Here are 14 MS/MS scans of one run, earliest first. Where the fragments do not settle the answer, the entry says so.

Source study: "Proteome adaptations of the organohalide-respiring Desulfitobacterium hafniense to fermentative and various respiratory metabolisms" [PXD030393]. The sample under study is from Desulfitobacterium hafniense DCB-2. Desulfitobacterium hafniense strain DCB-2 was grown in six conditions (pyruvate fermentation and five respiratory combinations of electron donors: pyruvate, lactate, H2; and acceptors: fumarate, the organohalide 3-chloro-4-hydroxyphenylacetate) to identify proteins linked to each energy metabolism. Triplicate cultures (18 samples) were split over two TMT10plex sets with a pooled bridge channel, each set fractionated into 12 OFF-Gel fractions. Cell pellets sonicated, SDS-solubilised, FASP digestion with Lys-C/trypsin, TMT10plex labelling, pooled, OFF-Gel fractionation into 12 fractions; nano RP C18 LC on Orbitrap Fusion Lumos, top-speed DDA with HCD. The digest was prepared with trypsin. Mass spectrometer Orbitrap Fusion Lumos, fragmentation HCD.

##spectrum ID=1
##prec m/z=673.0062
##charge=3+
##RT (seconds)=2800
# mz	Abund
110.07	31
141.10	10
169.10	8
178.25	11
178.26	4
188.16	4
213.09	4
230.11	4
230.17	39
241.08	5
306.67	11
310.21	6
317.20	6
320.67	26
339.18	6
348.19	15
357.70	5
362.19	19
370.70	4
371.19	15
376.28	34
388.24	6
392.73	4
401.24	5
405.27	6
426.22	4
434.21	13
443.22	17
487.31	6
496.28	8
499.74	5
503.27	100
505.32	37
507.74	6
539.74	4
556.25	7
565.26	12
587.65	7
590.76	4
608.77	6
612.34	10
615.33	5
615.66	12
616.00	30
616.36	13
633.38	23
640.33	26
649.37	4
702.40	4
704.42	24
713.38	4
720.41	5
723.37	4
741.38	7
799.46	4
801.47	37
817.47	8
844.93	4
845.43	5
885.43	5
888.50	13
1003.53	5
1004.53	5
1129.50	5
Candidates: unassigned

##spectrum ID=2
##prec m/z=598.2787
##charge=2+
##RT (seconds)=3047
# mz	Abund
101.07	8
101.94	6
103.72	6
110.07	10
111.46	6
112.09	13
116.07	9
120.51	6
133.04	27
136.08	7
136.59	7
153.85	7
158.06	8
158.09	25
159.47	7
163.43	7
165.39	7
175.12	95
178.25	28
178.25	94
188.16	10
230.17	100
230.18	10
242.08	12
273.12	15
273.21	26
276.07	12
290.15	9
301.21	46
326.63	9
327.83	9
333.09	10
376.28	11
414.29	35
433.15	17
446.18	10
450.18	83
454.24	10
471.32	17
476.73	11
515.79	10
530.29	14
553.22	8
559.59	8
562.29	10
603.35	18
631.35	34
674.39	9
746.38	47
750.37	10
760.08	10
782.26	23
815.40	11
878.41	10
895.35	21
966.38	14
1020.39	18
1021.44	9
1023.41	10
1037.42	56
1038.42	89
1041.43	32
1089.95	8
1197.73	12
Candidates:
#1 [TMT6plex]-ALGC[Carbamidomethyl]DC[Carbamidomethyl]DR 0.99
PTMs: a TMT 6/10/11-plex tag on the N-terminus, carbamidomethylation on C4 and carbamidomethylation on C6
Calculated monoisotopic mass: 1194.5324 Da
Explained intensity: 51%
Backbone bonds with an ion: 7 of 7
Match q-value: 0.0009
Species: Desulfitobacterium hafniense
Peptide ends: one end was not made by the enzyme
Fragment assignments: immonium R-NH3 112.09, immonium C(cam) 133.04, y(1)-NH3 158.09, y(1) 175.12, cleaved tag 230.17, y(2)-NH3 273.12, a(1) 273.21, y(2) 290.15, b(1) 301.21, internal GC[Carbamidomethyl]D 333.09, b(2) 414.29, y(3)-NH3 433.15, internal LGC[Carbamidomethyl]D 446.18, y(3) 450.18, b(3) 471.32, a(4) 603.35, b(4) 631.35, b(5) 746.38, y(6) 782.26, y(7) 895.35, b(7) 1021.44

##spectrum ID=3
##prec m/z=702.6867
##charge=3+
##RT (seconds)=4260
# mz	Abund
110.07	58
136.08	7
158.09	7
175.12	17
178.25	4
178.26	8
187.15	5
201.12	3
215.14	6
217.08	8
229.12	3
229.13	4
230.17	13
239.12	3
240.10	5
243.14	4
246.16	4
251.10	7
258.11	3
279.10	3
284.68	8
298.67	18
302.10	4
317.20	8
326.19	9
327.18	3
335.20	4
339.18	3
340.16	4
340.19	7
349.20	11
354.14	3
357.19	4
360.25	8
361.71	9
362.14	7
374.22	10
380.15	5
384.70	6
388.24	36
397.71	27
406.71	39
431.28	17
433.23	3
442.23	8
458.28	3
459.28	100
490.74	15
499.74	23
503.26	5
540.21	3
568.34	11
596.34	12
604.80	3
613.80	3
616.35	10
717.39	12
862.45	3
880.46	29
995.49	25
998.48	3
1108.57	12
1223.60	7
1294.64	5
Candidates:
#1 [TMT6plex]-SAAHTDADIDYTLEQAR 0.99
PTMs: a TMT 6/10/11-plex tag on the N-terminus
Calculated monoisotopic mass: 2105.0228 Da
Explained intensity: 91%
Backbone bonds with an ion: 16 of 16
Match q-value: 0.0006
Species: Desulfitobacterium hafniense
Peptide ends: one end was not made by the enzyme
Fragment assignments: immonium H 110.07, immonium Y 136.08, y(1)-NH3 158.09, y(1) 175.12, internal TL-CO 187.15, internal DI-CO 201.12, internal TL 215.14, internal TD 217.08, internal DI 229.12, y(2)-NH3 229.13, cleaved tag 230.17, internal HT 239.12, internal EQ-H2O 240.10, internal LE 243.14, y(2) 246.16, internal DY-CO 251.10, internal EQ 258.11, internal DY 279.10, b(4)(2+) 298.67, internal DAD 302.10, b(1) 317.20, b(5)-H2O(2+) 340.19, b(5)(2+) 349.20, internal HTD 354.14, y(3)-NH3 357.19, a(2) 360.25, internal DYT-H2O 362.14, y(3) 374.22, internal DYT 380.15, b(2) 388.24, b(6)-H2O(2+) 397.71, b(6)(2+) 406.71, a(3) 431.28, b(7)-H2O(2+) 433.23, b(7)(2+) 442.23, b(3) 459.28, b(8)-H2O(2+) 490.74, b(8)(2+) 499.74, y(4) 503.26, a(4) 568.34, b(4) 596.34, b(10)-H2O(2+) 604.80, b(10)(2+) 613.80, y(5) 616.35, y(6) 717.39, y(7)-H2O 862.45, y(7) 880.46, y(8) 995.49, b(8) 998.48, y(9) 1108.57, y(10) 1223.60, y(11) 1294.64

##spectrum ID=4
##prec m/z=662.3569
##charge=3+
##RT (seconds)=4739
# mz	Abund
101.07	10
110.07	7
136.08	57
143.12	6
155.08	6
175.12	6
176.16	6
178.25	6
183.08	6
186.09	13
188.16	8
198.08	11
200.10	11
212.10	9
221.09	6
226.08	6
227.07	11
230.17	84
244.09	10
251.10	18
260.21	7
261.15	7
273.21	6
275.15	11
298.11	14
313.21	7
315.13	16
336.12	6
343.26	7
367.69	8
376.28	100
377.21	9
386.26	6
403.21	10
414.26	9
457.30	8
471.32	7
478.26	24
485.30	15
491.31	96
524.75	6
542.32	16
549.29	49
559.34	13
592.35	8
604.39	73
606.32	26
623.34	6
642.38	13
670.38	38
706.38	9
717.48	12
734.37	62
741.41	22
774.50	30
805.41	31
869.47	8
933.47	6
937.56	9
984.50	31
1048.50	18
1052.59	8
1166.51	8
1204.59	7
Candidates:
#1 [TMT6plex]-M[Oxidation]TAGQAQDYGLIDK[TMT6plex] 0.99
PTMs: a TMT 6/10/11-plex tag on the N-terminus, oxidation on M1 and a TMT 6/10/11-plex tag on K14
Calculated monoisotopic mass: 1984.0341 Da
Explained intensity: 78%
Backbone bonds with an ion: 13 of 13
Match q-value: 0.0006
Species: Desulfitobacterium hafniense
Peptide ends: one end was not made by the enzyme
Fragment assignments: immonium Q 101.07, immonium Y 136.08, internal GQ 186.09, internal QA 200.10, internal YG 221.09, cleaved tag 230.17, internal QD 244.09, internal AQD 315.13, internal DYG 336.12, y(1) 376.28, b(1) 377.21, b(2)-CH4SO 414.26, b(2) 478.26, b(3)-CH4SO 485.30, y(2) 491.31, b(4)-CH4SO 542.32, b(3) 549.29, y(3) 604.39, b(4) 606.32, b(5)-CH4SO 670.38, a(5) 706.38, y(4) 717.48, b(5) 734.37, b(6)-CH4SO 741.41, y(5) 774.50, b(6) 805.41, b(7)-CH4SO 869.47, b(7) 933.47, y(6) 937.56, b(8)-CH4SO 984.50, b(8) 1048.50, y(7) 1052.59, b(10)-CH4SO 1204.59

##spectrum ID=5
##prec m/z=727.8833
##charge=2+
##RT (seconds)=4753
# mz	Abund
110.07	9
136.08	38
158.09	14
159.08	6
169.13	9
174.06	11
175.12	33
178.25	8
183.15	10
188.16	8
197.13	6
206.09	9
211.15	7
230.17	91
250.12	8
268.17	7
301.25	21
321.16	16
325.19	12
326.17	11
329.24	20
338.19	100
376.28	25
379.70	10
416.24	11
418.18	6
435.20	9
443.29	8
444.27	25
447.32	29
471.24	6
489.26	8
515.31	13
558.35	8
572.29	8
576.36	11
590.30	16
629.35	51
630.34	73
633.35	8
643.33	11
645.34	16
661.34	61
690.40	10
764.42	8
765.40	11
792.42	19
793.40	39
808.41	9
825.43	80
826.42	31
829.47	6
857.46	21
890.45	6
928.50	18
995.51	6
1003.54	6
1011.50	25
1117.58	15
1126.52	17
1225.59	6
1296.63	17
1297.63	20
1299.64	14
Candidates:
#1 [TMT6plex]-VN[Deamidated]ADYPLNYR 0.99
PTMs: a TMT 6/10/11-plex tag on the N-terminus and deamidation on N2
Calculated monoisotopic mass: 1453.7404 Da
Explained intensity: 56%
Backbone bonds with an ion: 9 of 9
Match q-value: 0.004
Species: Desulfitobacterium hafniense
Fragment assignments: immonium Y 136.08, y(1)-NH3 158.09, y(1) 175.12, internal PL-CO 183.15, internal PL 211.15, cleaved tag 230.17, a(1) 301.25, y(2)-NH3 321.16, internal PLN 325.19, b(1) 329.24, y(2) 338.19, y(3)-NH3 435.20, b(2) 444.27, b(3) 515.31, b(4) 630.34, y(5)-NH3 645.34, a(5) 765.40, b(5) 793.40, y(6)-NH3 808.41, y(6) 825.43, b(6) 890.45, b(7) 1003.54, y(8) 1011.50, b(8) 1117.58, y(9) 1126.52

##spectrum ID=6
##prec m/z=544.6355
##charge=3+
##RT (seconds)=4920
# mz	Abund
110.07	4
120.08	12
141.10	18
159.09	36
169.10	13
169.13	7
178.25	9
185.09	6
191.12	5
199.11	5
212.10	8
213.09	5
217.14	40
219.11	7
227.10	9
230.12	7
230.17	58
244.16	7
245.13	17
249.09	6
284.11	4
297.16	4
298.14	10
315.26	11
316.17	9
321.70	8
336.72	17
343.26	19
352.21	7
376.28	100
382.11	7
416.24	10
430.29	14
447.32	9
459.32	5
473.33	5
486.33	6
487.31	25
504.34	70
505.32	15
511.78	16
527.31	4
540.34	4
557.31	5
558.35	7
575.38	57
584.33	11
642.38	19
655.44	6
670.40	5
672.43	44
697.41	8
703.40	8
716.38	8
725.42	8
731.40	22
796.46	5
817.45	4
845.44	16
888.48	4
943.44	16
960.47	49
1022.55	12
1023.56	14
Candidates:
#1 [TMT6plex]-LSDWNDPAQK[TMT6plex] 0.99
PTMs: a TMT 6/10/11-plex tag on the N-terminus and a TMT 6/10/11-plex tag on K10
Calculated monoisotopic mass: 1630.8721 Da
Explained intensity: 64%
Backbone bonds with an ion: 8 of 9
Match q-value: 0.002
Species: Desulfitobacterium hafniense
Peptide ends: one end was not made by the enzyme
Fragment assignments: internal PA-CO 141.10, immonium W 159.09, internal PA 169.10, internal DP-CO 185.09, internal DP 213.09, cleaved tag 230.17, y(2)-NH3(2+) 244.16, internal PAQ 297.16, a(1) 315.26, y(4)(2+) 336.72, b(1) 343.26, y(1) 376.28, b(2) 430.29, y(2)-H2O 486.33, y(2)-NH3 487.31, y(2) 504.34, b(3)-H2O 527.31, y(3)-NH3 558.35, y(3) 575.38, y(4) 672.43, a(4) 703.40, b(4) 731.40, a(5) 817.45, b(5) 845.44, b(6)-NH3 943.44, b(6) 960.47

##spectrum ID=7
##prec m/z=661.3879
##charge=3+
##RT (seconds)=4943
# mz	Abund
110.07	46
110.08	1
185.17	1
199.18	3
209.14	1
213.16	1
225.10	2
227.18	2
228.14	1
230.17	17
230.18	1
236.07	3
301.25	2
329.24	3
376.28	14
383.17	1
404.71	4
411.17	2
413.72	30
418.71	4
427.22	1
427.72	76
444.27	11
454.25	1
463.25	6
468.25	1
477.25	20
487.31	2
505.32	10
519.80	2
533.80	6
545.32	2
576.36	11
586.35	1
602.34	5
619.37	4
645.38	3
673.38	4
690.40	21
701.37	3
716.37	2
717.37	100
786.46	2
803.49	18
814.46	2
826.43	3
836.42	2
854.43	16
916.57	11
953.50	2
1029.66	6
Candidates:
#1 [TMT6plex]-VDTGDHVIIINAEK[TMT6plex] 0.99
PTMs: a TMT 6/10/11-plex tag on the N-terminus and a TMT 6/10/11-plex tag on K14
Calculated monoisotopic mass: 1981.1250 Da
Explained intensity: 86%
Backbone bonds with an ion: 13 of 13
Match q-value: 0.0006
Species: Desulfitobacterium hafniense
Peptide ends: one end was not made by the enzyme
Fragment assignments: immonium H 110.07, internal VI-CO 185.17, internal II-CO 199.18, internal VI 213.16, internal II 227.18, internal IN 228.14, cleaved tag 230.17, a(1) 301.25, b(1) 329.24, y(1) 376.28, internal TGDH 411.17, b(6)-H2O(2+) 418.71, b(6)(2+) 427.72, b(2) 444.27, b(7)-H2O(2+) 468.25, b(7)(2+) 477.25, y(2)-H2O 487.31, y(2) 505.32, b(8)(2+) 533.80, b(3) 545.32, y(3) 576.36, b(4) 602.34, y(4)-NH3 673.38, y(4) 690.40, b(5) 717.37, y(5)-NH3 786.46, y(5) 803.49, a(6) 826.43, b(6)-H2O 836.42, b(6) 854.43, y(6) 916.57, b(7) 953.50, y(7) 1029.66

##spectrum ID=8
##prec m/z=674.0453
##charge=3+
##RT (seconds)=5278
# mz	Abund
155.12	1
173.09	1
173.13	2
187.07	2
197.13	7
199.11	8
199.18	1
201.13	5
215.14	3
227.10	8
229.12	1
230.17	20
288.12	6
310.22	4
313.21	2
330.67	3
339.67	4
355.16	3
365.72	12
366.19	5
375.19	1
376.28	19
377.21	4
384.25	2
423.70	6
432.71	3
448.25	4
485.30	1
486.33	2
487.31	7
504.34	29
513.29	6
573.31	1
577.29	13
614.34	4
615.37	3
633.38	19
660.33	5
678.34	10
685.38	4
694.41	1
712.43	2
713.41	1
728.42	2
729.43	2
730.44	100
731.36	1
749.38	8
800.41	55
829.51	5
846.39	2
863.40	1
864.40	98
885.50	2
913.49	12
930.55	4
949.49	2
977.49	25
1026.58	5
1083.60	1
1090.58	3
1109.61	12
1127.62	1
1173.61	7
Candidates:
#1 [TMT6plex]-M[Oxidation]AETADILTVPEQK[TMT6plex] 0.99
PTMs: a TMT 6/10/11-plex tag on the N-terminus, oxidation on M1 and a TMT 6/10/11-plex tag on K14
Calculated monoisotopic mass: 2019.0964 Da
Explained intensity: 91%
Backbone bonds with an ion: 13 of 13
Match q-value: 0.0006
Species: Desulfitobacterium hafniense
Peptide ends: one end was not made by the enzyme
Fragment assignments: internal TA 173.09, internal TV-CO 173.13, internal AD 187.07, internal VP 197.13, internal PE-CO 199.11, internal TV 201.13, internal LT 215.14, internal PE 227.10, internal DI 229.12, cleaved tag 230.17, internal TAD 288.12, internal PEQ 355.16, y(4)(2+) 365.72, y(1) 376.28, b(1) 377.21, b(2)-CH4SO 384.25, b(2) 448.25, y(2)-H2O 486.33, y(2)-NH3 487.31, y(2) 504.34, b(3)-CH4SO 513.29, b(3) 577.29, b(4)-CH4SO 614.34, y(3)-H2O 615.37, y(3) 633.38, b(4)-H2O 660.33, b(4) 678.34, b(5)-CH4SO 685.38, y(4)-H2O 712.43, y(4)-NH3 713.41, y(4) 730.44, b(5)-H2O 731.36, b(5) 749.38, b(6)-CH4SO 800.41, y(5) 829.51, b(6)-H2O 846.39, b(6) 864.40, b(7)-CH4SO 913.49, y(6) 930.55, a(7) 949.49, b(7) 977.49, b(8)-CH4SO 1026.58, b(8) 1090.58, b(9)-CH4SO 1127.62, b(9)-H2O 1173.61

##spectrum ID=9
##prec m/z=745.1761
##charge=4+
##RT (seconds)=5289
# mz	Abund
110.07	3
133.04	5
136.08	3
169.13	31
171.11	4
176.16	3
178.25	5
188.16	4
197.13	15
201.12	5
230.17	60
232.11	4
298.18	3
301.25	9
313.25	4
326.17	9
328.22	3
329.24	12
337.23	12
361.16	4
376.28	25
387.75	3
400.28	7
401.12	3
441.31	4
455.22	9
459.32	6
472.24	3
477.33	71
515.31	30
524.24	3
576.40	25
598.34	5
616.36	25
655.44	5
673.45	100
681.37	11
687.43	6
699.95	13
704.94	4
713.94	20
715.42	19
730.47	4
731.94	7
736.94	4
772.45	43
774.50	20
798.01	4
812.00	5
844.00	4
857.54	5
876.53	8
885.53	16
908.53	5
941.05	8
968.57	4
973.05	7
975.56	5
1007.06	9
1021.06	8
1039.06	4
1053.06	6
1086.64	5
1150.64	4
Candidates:
#1 [TMT6plex]-VADTVGLM[Oxidation]TK[TMT6plex]PVEEC[Carbamidomethyl]VTPVTK[TMT6plex] 0.80
#2 [TMT6plex]-VADTVGLMTK[TMT6plex]P[Oxidation]VEEC[Carbamidomethyl]VTPVTK[TMT6plex] 0.20
Localization is not certain.
Species: Desulfitobacterium hafniense
Fragment assignments, assuming the first: immonium C(cam) 133.04, internal PV-CO 169.13, internal GL 171.11, internal PV 197.13, internal TV 201.12, cleaved tag 230.17, internal VTP 298.18, a(1) 301.25, internal PVE 326.17, y(4)-H2O(2+) 328.22, b(1) 329.24, y(4)(2+) 337.23, internal C[Carbamidomethyl]VT 361.16, y(1) 376.28, y(5)(2+) 387.75, b(2) 400.28, internal PVEE 455.22, y(2)-H2O 459.32, y(2) 477.33, b(3) 515.31, y(3) 576.40, b(4)-H2O 598.34, b(4) 616.36, y(4)-H2O 655.44, y(4) 673.45, a(5) 687.43, b(5) 715.42, b(10)-H2O(2+) 736.94, b(6) 772.45, y(5) 774.50, b(12)(2+) 844.00, a(7) 857.54, b(7) 885.53, b(13)(2+) 908.53, b(8)-CH4SO 968.57, b(14)(2+) 973.05, b(15)(2+) 1053.06

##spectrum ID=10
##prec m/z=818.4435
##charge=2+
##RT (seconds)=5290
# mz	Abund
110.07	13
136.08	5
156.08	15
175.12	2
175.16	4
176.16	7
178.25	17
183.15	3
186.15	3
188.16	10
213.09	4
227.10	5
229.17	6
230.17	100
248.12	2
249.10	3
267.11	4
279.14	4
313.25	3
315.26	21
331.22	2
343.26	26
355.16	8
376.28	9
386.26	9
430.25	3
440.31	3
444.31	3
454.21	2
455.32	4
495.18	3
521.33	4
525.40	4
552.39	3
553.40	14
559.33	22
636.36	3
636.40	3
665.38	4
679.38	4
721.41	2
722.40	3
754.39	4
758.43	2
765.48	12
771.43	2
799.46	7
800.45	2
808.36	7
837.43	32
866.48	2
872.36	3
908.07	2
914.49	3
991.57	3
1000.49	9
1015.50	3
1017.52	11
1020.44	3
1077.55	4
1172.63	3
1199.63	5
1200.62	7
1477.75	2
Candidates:
#1 [TMT6plex]-LTDYDYK[TMT6plex]PY 0.99
PTMs: a TMT 6/10/11-plex tag on the N-terminus and a TMT 6/10/11-plex tag on K7
Calculated monoisotopic mass: 1634.8598 Da
Explained intensity: 51%
Backbone bonds with an ion: 7 of 8
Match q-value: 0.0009
Species: Desulfitobacterium hafniense
Peptide ends: one end was not made by the enzyme
Fragment assignments: immonium Y 136.08, cleaved tag 230.17, y(2) 279.14, a(1) 315.26, b(1) 343.26, b(2) 444.31, internal TDYD 495.18, b(3) 559.33, internal DYK[TMT6plex] 636.36, y(3) 636.40, b(7)(2+) 679.38, b(4) 722.40, y(4) 799.46, b(5) 837.43, y(5) 914.49, b(6) 1000.49, y(6) 1077.55

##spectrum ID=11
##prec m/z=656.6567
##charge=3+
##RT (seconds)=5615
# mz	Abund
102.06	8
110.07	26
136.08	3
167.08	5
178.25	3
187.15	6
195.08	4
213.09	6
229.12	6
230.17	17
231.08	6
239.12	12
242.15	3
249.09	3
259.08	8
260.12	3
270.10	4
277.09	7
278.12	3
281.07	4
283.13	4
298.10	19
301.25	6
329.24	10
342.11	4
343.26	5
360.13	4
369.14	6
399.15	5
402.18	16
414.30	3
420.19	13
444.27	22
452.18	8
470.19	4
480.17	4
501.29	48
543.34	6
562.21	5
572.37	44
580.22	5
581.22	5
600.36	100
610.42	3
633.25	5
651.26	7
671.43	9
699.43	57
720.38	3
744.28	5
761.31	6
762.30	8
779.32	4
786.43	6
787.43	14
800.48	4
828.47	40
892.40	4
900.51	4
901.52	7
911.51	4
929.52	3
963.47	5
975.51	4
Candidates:
#1 [TMT6plex]-VDGVVEM[Oxidation]TLQAC[Carbamidomethyl]HTY 0.99
PTMs: a TMT 6/10/11-plex tag on the N-terminus, oxidation on M7 and carbamidomethylation on C12
Calculated monoisotopic mass: 1966.9331 Da
Explained intensity: 82%
Backbone bonds with an ion: 13 of 14
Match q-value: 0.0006
Species: Desulfitobacterium hafniense
Peptide ends: one end was not made by the enzyme
Fragment assignments: immonium E 102.06, immonium H 110.07, immonium Y 136.08, internal VE 229.12, cleaved tag 230.17, internal M[Oxidation]T-H2O 231.08, internal HT 239.12, internal LQ 242.15, internal M[Oxidation]T 249.09, internal EM[Oxidation]-H2O 259.08, internal C[Carbamidomethyl]H-CO 270.10, internal EM[Oxidation] 277.09, y(2) 283.13, internal C[Carbamidomethyl]H 298.10, a(1) 301.25, b(1) 329.24, internal AC[Carbamidomethyl]H 369.14, internal C[Carbamidomethyl]HT 399.15, y(3)-H2O 402.18, y(3) 420.19, b(2) 444.27, internal AC[Carbamidomethyl]HT 470.19, b(3) 501.29, y(4)-H2O 562.21, a(4) 572.37, y(4) 580.22, b(4) 600.36, y(5)-H2O 633.25, y(5) 651.26, a(5) 671.43, b(5) 699.43, y(6)-H2O 761.31, y(6)-NH3 762.30, y(6) 779.32, a(6) 800.48, b(6) 828.47, y(7) 892.40, b(7)-CH4SO 911.51, b(7) 975.51

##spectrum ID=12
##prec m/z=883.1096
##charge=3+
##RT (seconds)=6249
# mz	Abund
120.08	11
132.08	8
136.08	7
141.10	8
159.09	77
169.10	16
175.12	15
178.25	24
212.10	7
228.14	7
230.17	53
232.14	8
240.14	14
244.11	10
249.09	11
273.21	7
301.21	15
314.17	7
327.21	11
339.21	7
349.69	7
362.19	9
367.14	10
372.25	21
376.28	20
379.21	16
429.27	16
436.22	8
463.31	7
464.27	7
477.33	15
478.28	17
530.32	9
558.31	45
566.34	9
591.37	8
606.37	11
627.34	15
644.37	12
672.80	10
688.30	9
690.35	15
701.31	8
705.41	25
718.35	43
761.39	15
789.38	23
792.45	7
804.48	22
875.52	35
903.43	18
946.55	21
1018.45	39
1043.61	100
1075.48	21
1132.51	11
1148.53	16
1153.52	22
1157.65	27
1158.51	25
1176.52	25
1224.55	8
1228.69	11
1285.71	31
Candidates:
#1 [TMT6plex]-AAGEC[Carbamidomethyl]ANDGTWGANPAAVNLVFGR 0.99
PTMs: a TMT 6/10/11-plex tag on the N-terminus and carbamidomethylation on C5
Calculated monoisotopic mass: 2646.2812 Da
Explained intensity: 79%
Backbone bonds with an ion: 23 of 23
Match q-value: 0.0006
Species: Desulfitobacterium hafniense
Peptide ends: one end was not made by the enzyme
Fragment assignments: immonium F 120.08, internal PA-CO 141.10, immonium W 159.09, internal PA 169.10, y(1) 175.12, internal NP 212.10, internal NL 228.14, cleaved tag 230.17, y(2) 232.14, internal PAA 240.14, internal WG 244.11, a(1) 273.21, b(1) 301.21, internal VNL 327.21, internal PAAV 339.21, y(3)-NH3 362.19, b(2) 372.25, y(3) 379.21, b(3) 429.27, y(4) 478.28, a(4) 530.32, b(4) 558.31, internal PAAVNL 566.34, y(5) 591.37, a(5) 690.35, y(6) 705.41, b(5) 718.35, a(6) 761.39, b(6) 789.38, y(7) 804.48, y(8) 875.52, b(7) 903.43, y(9) 946.55, b(8) 1018.45, y(10) 1043.61, b(9) 1075.48, a(10) 1148.53, y(11) 1157.65, b(10)-H2O 1158.51, b(10) 1176.52, y(12) 1228.69, y(13) 1285.71

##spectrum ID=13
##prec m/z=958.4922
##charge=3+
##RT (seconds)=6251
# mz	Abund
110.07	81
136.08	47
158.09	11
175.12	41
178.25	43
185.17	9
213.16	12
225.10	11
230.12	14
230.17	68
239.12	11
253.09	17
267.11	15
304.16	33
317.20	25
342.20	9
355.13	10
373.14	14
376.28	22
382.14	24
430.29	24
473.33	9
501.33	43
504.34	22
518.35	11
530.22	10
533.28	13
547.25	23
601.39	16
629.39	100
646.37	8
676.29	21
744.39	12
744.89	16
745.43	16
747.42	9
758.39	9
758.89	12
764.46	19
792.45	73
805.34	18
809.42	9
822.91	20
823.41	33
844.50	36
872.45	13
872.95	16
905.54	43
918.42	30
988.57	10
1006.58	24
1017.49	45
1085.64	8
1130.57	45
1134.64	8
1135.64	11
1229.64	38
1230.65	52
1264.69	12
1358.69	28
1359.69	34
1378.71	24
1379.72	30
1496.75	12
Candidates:
#1 [TMT6plex]-SLAQYLTQEDHEVIVIEENEER 0.99
PTMs: a TMT 6/10/11-plex tag on the N-terminus
Calculated monoisotopic mass: 2872.4293 Da
Explained intensity: 84%
Backbone bonds with an ion: 19 of 21
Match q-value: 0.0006
Species: Desulfitobacterium hafniense
Peptide ends: one end was not made by the enzyme
Fragment assignments: immonium H 110.07, immonium Y 136.08, y(1)-NH3 158.09, y(1) 175.12, internal VI-CO 185.17, internal VI 213.16, internal DH-CO 225.10, internal TQ 230.12, cleaved tag 230.17, internal HE-CO 239.12, internal DH 253.09, internal HE 267.11, y(2) 304.16, b(1) 317.20, internal EVI 342.20, internal QED-H2O 355.13, internal QED 373.14, internal EDH 382.14, b(2) 430.29, a(3) 473.33, b(3) 501.33, y(4)-NH3 530.22, y(4) 547.25, a(4) 601.39, b(4) 629.39, y(5) 676.29, b(11)(2+) 758.39, b(11)(2+) M+1 758.89, a(5) 764.46, b(5) 792.45, y(6) 805.34, b(12)(2+) 822.91, b(12)(2+) M+1 823.41, b(13)(2+) 872.45, b(13)(2+) M+1 872.95, b(6) 905.54, y(7) 918.42, b(7)-H2O 988.57, b(7) 1006.58, y(8) 1017.49, y(9) 1130.57, b(8) 1134.64, b(8) M+1 1135.64, y(10) 1229.64, y(10) M+1 1230.65, y(11) 1358.69, y(11) M+1 1359.69, b(10) 1378.71, b(10) M+1 1379.72

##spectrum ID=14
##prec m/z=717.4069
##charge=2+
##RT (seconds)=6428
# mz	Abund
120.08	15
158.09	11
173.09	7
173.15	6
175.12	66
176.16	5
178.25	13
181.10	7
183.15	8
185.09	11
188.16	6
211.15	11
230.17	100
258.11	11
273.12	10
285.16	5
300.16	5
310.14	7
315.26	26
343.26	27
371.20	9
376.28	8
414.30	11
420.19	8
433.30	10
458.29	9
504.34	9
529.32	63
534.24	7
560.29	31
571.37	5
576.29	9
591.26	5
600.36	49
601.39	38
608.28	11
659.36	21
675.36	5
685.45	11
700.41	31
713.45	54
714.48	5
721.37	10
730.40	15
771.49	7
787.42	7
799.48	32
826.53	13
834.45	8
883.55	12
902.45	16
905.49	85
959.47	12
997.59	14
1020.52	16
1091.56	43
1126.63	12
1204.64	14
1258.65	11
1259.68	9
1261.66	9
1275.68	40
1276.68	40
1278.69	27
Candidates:
#1 [TMT6plex]-IADALLGNFDR 0.99
PTMs: a TMT 6/10/11-plex tag on the N-terminus
Calculated monoisotopic mass: 1432.7877 Da
Explained intensity: 58%
Backbone bonds with an ion: 9 of 10
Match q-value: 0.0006
Species: Desulfitobacterium hafniense
Peptide ends: one end was not made by the enzyme
Fragment assignments: immonium F 120.08, y(1)-NH3 158.09, y(1) 175.12, cleaved tag 230.17, internal ADA 258.11, y(2)-NH3 273.12, internal LGN 285.16, internal DAL 300.16, a(1) 315.26, b(1) 343.26, internal ADAL 371.20, b(2) 414.30, y(3)-NH3 420.19, b(3) 529.32, y(4)-NH3 534.24, y(5)-NH3 591.26, b(4) 600.36, y(5) 608.28, a(5) 685.45, b(5) 713.45, y(6) 721.37, b(6) 826.53, y(7) 834.45, b(7) 883.55, y(8) 905.49, b(8) 997.59, y(9) 1020.52, y(10) 1091.56